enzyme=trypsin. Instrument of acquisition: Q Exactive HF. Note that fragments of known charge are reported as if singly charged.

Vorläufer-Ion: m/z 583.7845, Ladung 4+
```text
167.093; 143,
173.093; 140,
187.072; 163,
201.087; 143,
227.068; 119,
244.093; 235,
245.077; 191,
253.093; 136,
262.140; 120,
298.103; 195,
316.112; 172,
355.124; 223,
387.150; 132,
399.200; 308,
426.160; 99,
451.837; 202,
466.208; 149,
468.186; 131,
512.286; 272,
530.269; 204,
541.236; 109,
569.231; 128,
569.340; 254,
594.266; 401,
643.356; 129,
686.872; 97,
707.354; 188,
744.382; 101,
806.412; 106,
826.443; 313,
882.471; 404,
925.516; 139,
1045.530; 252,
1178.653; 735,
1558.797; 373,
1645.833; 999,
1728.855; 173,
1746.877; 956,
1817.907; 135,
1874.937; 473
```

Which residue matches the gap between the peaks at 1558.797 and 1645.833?
Difference 87.036, in line with serine (S) (residue mass 87.032).

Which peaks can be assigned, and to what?
y15 = 1645.833 | y16 = 1746.877 | y11 = 1178.653 | y18 = 1874.937 | y14 = 1558.797 | y7 = 826.443 | y3 = 399.200 | y4 = 512.286 | internal DAG = 244.093 | internal AED-H2O = 298.103 | internal ED = 245.077 | y16-H2O = 1728.855 | internal AED = 316.112 | internal DA = 187.072 | internal AE = 201.087 | internal AT = 173.093 | y8 = 925.516 | internal HD = 253.093 | y17 = 1817.907 | b4 = 387.150 | internal SADH[Carbamidomethyl] = 468.186 | y2 = 262.140 | internal ED-H2O = 227.068 | y13++ = 744.382 | y12++ = 686.872

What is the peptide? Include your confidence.
- AAEDAGATSADH[Carbamidomethyl]PGVVSNILHDK - probable, 85%
- another sequence or form - unlikely, 15%

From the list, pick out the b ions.
b4.

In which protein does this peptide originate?
nitric oxide dioxygenase (BJF96_g9975, A0A2J8EPV9), residues 263 to 285.

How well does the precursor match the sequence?
Error in ppm: -0.1 (calculated m/z 583.7846).